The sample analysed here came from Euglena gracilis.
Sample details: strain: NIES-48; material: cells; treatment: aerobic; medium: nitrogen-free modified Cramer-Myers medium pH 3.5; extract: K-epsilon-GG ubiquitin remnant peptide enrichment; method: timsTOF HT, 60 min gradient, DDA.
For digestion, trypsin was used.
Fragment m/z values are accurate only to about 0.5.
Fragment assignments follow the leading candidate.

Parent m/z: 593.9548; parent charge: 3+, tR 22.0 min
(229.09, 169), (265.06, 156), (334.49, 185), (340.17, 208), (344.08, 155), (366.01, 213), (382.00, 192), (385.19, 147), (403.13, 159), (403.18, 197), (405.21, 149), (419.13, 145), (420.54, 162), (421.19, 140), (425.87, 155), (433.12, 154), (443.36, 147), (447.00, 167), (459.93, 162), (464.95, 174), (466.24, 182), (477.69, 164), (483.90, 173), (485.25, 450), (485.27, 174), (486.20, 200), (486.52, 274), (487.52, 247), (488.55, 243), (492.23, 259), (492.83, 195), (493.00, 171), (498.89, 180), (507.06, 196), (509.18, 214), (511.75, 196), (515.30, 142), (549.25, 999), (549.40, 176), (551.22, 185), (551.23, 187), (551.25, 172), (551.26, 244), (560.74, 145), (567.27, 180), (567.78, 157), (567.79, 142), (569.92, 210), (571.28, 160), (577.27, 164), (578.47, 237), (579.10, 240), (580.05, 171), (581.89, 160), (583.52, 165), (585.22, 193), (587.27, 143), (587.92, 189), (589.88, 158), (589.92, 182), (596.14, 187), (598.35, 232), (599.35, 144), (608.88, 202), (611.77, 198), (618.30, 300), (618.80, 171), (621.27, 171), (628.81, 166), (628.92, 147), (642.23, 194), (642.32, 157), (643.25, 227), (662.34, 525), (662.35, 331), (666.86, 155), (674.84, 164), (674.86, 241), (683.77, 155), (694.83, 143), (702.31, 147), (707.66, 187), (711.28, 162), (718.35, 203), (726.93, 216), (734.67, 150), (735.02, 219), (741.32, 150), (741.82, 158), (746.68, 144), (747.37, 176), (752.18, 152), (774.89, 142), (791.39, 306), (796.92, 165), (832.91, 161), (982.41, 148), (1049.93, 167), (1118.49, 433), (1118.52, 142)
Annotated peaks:
  421.19 y3
  492.23 y4
  549.25 y5
  662.34 y6
  791.39 y7
  567.78 y9^2
  618.30 y10^2
  674.86 y11^2
  718.35 y12^2
  832.91 y15^2
  1118.49 b10
  403.18 y3-H2O
  747.37 b8 or y13^2
What it could be:
- DGDGSITTK(+114.04)EIGAVM(+15.99)R [very strong, 99%]
PTMs: a diglycine remnant of ubiquitin on K9 and oxidation on M15; Formula: C71H122N22O29S; Mass error: -2.4 ppm; Intensity explained: 21%; Cleavages seen: 10 of 15; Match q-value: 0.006; From protein: Calmodulin 2 (B5THA2); Location: 22-37; Measured neutral mass: 1778.843 Da; Residues whose order the peaks leave open: G2-G4, T8-K9, V14-R16